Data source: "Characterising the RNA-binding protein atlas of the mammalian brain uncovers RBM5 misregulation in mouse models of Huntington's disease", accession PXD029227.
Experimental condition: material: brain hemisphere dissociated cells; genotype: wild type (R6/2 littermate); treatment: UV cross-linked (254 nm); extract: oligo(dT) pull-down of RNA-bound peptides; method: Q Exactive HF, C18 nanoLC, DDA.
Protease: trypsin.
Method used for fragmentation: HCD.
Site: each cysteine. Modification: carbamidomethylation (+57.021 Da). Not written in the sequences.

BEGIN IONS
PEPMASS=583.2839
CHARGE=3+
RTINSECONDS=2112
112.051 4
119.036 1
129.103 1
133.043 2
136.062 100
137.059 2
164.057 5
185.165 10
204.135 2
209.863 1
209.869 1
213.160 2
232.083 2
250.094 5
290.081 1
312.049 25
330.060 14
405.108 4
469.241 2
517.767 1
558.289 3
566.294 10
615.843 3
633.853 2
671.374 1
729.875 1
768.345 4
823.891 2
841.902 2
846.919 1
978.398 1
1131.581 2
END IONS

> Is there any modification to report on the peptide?
No modifications to list.

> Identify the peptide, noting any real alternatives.
LVCEDPPHELPQEGK
Estimated confidence: high

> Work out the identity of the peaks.
y1-H2O at 129.10, imm C(cam) at 133.04, a2 at 185.17, y2 at 204.14, b2 at 213.16, y8++ at 469.24, y9++ at 517.77, y5 at 558.29, y10++ at 566.29, y6 at 671.37, y13++ at 768.35, y10 at 1131.58

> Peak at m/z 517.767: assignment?
m/z 517.767 is identified as y9++, representing the last 9 residues (PHELPQEGK), charge 2+.

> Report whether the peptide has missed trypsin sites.
It has none.

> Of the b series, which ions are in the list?
b2.